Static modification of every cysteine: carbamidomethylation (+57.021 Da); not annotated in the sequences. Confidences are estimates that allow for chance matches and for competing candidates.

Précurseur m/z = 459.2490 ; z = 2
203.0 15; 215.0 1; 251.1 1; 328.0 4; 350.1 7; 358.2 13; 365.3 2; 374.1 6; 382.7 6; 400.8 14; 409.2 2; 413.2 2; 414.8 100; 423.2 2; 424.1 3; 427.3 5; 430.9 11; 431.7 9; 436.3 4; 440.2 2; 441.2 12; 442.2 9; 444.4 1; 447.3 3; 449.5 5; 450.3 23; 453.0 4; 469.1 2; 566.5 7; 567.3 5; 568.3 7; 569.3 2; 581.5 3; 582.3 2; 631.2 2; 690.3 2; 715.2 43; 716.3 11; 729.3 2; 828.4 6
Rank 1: IHAFVM[+15.9949]LA (99%)
Mods: oxidation on M6 | Precursor error: -0.7 ppm | Backbone bonds with an ion: 4 of 7 | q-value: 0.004 | Observed mass: 916.483 Da | Termini: one end was not made by the enzyme
Peak labels:
y2	203.0
b2	251.1
y3	350.1
b6²⁺	358.2
b7²⁺	414.8
a4	441.2
precursor-H2O²⁺	450.3
b5	568.3
b5 13C	569.3
b6	715.2
b6 13C	716.3
b7	828.4

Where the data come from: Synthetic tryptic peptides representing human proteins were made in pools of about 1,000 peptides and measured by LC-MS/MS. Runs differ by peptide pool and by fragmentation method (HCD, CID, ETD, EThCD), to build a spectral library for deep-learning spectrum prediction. Sample details: run type: standard; material: synthetic tryptic peptide pool. MS2 spectra: CID, acquired on Orbitrap Fusion ETD. Fragment tolerance: 0.5 m/z. Sample: chemically synthesised peptides.